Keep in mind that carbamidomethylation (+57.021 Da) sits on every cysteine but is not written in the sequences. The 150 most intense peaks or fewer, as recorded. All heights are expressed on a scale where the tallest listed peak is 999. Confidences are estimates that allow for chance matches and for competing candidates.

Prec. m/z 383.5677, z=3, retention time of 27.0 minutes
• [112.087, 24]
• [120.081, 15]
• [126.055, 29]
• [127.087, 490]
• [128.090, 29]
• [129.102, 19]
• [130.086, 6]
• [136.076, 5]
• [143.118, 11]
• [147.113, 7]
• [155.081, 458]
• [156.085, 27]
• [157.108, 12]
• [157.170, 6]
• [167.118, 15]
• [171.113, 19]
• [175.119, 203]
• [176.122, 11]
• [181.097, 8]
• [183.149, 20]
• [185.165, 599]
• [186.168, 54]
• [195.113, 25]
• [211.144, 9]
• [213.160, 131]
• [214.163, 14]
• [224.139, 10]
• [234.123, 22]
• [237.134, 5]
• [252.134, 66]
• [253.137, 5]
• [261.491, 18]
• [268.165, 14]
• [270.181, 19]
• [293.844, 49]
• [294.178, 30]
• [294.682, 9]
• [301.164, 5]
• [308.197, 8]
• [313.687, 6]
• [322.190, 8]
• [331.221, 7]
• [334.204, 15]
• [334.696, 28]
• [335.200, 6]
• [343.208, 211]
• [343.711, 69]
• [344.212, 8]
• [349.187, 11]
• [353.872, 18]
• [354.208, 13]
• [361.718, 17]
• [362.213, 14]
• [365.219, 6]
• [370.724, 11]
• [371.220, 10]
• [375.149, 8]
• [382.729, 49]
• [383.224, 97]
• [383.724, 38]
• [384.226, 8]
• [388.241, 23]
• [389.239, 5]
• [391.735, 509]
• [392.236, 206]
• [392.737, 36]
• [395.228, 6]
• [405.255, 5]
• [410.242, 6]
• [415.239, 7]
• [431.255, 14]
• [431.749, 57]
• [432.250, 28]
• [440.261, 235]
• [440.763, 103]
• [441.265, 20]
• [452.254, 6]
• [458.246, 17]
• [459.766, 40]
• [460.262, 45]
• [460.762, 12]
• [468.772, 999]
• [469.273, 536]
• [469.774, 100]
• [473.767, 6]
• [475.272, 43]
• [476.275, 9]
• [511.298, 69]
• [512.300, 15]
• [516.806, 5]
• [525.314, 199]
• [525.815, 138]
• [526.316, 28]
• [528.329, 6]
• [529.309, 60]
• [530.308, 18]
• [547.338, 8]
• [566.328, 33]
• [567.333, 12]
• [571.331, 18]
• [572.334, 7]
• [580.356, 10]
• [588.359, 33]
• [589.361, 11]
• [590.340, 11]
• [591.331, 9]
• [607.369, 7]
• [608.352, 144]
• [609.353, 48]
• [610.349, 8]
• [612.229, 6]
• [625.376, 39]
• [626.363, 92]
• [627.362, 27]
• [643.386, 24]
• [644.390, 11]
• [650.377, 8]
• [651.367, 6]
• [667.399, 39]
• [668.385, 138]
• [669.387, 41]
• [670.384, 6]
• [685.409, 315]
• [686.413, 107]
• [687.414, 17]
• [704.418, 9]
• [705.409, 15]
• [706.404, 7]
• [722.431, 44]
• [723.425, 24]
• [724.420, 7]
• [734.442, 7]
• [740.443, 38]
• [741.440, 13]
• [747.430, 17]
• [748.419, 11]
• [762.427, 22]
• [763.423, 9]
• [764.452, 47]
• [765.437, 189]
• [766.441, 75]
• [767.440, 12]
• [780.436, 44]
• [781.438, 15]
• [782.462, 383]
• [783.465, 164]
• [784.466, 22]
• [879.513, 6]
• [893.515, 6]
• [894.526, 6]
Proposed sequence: VLGPPPLSGRR [confident, 99%]
Molecular formula: C51H89N17O13
Precursor mass error: -1.1 ppm
Precursor neutral mass: 1147.681 Da
Order not fixed by the main ion series: none
Matched peaks: y9++ = 468.772, a2 = 185.165, y9++ isotope = 469.273, y7++ = 391.735, internal GP-CO = 127.087, internal GP = 155.081, y7 = 782.462, y6 = 685.409, y8++ = 440.261, y6++ = 343.208, y7++ isotope = 392.236, y1 = 175.119, y10++ = 525.314, y7-NH3 = 765.437, y7 isotope = 783.465, internal PPLSGR = 608.352, y10++ isotope = 525.815, y6-NH3 = 668.385, b2 = 213.160, y6 isotope = 686.413, y8++ isotope = 440.763, y9++ 2nd isotope = 469.774, y7-NH3 isotope = 766.441, internal PLSGR = 511.298, y6++ isotope = 343.711, internal GPP = 252.134, y8-NH3++ = 431.749, a2 isotope = 186.168, y8+++ = 293.844, internal PPLSGR isotope = 609.353, y7-H2O = 764.452, y9-NH3++ = 460.262, y4 = 475.272, y6-NH3 isotope = 669.387, y9-H2O++ = 459.766, y6-H2O = 667.399, y7++ 2nd isotope = 392.737, y5 = 588.359, y8+++ isotope = 294.178, internal GP-CO isotope = 128.090, y8-NH3++ isotope = 432.250, y6-NH3++ = 334.696, y10++ 2nd isotope = 526.316, internal GP isotope = 156.085, internal PP = 195.113, immonium R-NH3 = 112.087, y3 = 388.241, y7 2nd isotope = 784.466, y8++ 2nd isotope = 441.265, internal PL-CO = 183.149, internal LG = 171.113, b3 = 270.181, y5-NH3 = 571.331, y4-NH3 = 458.246, y6 2nd isotope = 687.414, internal PP-CO = 167.118, internal PLSGR isotope = 512.300, y6-H2O++ = 334.204, internal LGP = 268.165, b2 isotope = 214.163, y8-H2O++ = 431.255, y7-NH3 2nd isotope = 767.440, y9-NH3++ isotope = 460.762, y1-H2O = 157.108, y5 isotope = 589.361, internal LG-CO = 143.118, internal GPPP = 349.187, y1 isotope = 176.122, y4 isotope = 476.275, internal PL = 211.144, y6++ 2nd isotope = 344.212, internal PPL = 308.197, y2 = 331.221, y5-NH3 isotope = 572.334, internal PPLS = 395.228, internal LGPP = 365.219, y6-NH3 2nd isotope = 670.384, y6-NH3++ isotope = 335.200, y8 = 879.513, internal SGR = 301.164, y10-NH3++ = 516.806, internal GPP isotope = 253.137

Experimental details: Experimental condition: run type: standard. Fragmentation was carried out by HCD. Source: synthetic peptides.